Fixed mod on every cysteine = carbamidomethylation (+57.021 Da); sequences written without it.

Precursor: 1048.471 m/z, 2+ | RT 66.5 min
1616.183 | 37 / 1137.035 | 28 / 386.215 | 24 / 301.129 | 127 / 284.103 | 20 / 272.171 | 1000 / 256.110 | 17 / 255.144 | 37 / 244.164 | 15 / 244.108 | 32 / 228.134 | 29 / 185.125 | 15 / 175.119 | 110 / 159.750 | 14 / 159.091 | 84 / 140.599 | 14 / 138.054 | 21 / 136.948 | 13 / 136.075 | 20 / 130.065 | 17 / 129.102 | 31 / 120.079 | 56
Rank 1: WGGIASSWTGEDELGYDPR (uncertain)
Measured neutral mass: 2094.927 Da
Marked peaks:
mz,ion
136.08,immonium Y
159.09,immonium W
175.12,y1
228.13,internal GGI
244.11,b2
255.14,y2-17
272.17,y2
301.13,b3

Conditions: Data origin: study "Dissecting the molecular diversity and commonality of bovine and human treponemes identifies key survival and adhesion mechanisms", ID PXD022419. Digestion was done with trypsin. Mass spectrometer used: Q Exactive.